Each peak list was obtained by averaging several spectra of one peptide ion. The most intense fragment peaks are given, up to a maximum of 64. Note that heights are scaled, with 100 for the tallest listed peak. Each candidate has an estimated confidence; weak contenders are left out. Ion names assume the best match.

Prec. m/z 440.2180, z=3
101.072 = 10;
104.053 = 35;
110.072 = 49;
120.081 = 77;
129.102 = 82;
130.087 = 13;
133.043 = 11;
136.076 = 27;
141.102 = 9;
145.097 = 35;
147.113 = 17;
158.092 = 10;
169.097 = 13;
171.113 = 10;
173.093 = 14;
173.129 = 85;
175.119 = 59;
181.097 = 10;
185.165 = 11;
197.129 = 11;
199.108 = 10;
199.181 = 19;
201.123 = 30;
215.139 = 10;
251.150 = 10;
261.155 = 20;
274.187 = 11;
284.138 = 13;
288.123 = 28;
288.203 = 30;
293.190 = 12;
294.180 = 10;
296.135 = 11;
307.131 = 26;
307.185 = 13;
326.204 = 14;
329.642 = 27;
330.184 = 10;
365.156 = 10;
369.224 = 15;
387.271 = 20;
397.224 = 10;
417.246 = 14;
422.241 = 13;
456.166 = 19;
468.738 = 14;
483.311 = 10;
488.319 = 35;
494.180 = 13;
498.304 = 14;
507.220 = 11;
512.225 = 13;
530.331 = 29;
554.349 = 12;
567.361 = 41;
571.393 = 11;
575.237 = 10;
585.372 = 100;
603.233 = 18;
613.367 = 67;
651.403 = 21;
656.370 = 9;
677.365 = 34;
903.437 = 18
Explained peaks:
ion	m/z
y1	175.12
y2	274.19
y3	387.27
y4	488.32
y5	585.37
y5^2+	293.19
b3	296.14
b4	456.17
b5	603.23
y1-NH3	158.09
y5-H2O	567.36
a5	575.24
imm M	104.05
imm H	110.07
imm F	120.08
imm C(cam)	133.04
Match: ASHC(cam)FMPTLVR (99%)
Share of listed intensity explained: 35%; Cleavages seen: 8 of 10; Organism: Escherichia coli

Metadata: Sample origin: Escherichia coli. The technique used to fragment the peptides was HCD.